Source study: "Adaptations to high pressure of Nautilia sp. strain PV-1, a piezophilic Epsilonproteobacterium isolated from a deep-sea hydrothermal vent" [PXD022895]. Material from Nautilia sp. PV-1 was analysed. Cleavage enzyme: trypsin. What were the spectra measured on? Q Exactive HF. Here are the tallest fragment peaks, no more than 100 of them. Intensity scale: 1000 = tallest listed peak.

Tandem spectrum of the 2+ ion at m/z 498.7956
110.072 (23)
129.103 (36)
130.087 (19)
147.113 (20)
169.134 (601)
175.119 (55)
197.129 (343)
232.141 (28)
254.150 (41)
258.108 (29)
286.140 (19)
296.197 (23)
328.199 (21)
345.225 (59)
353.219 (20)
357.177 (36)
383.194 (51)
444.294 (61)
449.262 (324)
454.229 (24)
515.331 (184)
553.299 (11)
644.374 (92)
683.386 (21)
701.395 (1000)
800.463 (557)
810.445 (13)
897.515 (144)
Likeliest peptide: VPVGEAVLGR
Probability: 99%
Monoisotopic mass: 995.5764 Da
Explained intensity: 97%
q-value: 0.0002
Ions assigned:
mz,ion
169.134,a2
175.119,y1
197.129,b2
232.141,y2
254.150,internal PVG
258.108,internal GEA
286.140,internal VGE
296.197,b3
328.199,y3-NH3
345.225,y3
353.219,b4
357.177,internal VGEA
383.194,internal PVGE
444.294,y4
449.262,y9^2
454.229,internal PVGEA
515.331,y5
553.299,b6
644.374,y6
683.386,y7-H2O
701.395,y7
800.463,y8
897.515,y9